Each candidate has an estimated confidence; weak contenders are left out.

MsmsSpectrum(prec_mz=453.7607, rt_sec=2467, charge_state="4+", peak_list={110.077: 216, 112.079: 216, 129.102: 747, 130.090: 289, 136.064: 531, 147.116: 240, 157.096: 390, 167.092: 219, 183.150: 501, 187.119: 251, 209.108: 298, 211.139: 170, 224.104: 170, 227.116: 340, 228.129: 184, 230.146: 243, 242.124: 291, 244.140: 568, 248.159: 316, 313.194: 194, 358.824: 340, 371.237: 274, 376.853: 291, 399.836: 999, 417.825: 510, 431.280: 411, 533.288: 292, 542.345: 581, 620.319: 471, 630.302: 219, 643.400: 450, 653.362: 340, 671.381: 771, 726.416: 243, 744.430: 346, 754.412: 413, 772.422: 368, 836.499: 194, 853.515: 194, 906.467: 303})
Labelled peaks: 129.102: y1-H2O; 227.116: b2-NH3; 230.146: y2-H2O; 244.140: b2; 248.159: y2; 533.288: y5; 542.345: b5; 620.319: y6; 653.362: b6-H2O; 671.381: b6
Possible identities:
* SRIGKEPITIPSGVETK, 90%
PTMs: none
Molecular formula: C79H138N22O26
Theoretical neutral mass: 1811.0153 Da
Mass error: -0.9 ppm
Intensity explained: 32%
Bond coverage: 6 of 16
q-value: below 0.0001
Source protein: Large ribosomal subunit protein uL6 (rplF, Q8NSX7)

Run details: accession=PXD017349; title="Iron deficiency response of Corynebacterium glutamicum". The sample was sourced from Corynebacterium glutamicum ATCC 13032. Cells disrupted by bead beating; soluble proteins digested in solution with trypsin; ultrafiltered through a 10 kDa filter; nanoLC-MS/MS shotgun (DDA) and SWATH-MS on a TripleTOF 6600. Conditions of this sample: strain: ATCC 13032; genotype: wild type; material: cells; medium: glucose minimal medium; time: late exponential phase; treatment: regular iron; dose: 36 µM iron. Proteins were proteolysed with trypsin. Acquisition was done on TripleTOF 6600.